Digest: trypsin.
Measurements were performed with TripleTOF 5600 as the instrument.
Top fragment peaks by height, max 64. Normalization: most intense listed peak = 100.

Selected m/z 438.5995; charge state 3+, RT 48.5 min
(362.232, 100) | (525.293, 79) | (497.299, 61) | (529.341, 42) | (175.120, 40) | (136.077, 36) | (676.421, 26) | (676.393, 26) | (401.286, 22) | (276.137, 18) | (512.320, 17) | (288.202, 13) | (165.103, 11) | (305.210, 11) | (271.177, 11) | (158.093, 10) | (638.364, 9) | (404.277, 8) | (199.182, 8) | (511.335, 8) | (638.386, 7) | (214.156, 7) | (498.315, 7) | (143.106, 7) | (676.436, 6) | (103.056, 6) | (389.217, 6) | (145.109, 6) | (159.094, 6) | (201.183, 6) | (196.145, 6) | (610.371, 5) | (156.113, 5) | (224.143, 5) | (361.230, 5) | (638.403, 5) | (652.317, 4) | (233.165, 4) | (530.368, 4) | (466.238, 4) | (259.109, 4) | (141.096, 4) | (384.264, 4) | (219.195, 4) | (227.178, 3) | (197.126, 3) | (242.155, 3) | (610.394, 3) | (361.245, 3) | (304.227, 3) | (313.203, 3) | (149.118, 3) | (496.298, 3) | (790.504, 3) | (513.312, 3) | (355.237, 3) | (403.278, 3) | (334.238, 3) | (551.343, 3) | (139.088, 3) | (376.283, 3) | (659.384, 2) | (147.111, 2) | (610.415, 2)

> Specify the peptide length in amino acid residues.
The peptide has 8 residues.

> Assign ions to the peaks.
175.120: y1 +R; 288.202: y2 +L; 401.286: y3 +L; 529.341: y4 +Q; 676.421: y5 +F; 362.232: b1 +(+304.21)-G; 525.293: b2 +Y; 638.386: b3 +L; 158.093: y1-NH3; 271.177: y2-NH3; 384.264: y3-NH3; 511.335: y4-H2O; 512.320: y4-NH3; 659.384: y5-NH3; 334.238: a1; 497.299: a2; 610.394: a3; 389.217: LFQ internal; 136.077: immonium Y; 305.210: whole tag

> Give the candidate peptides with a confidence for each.
* (+304.21)-GYLFQLLR - high

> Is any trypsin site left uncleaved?
No, none.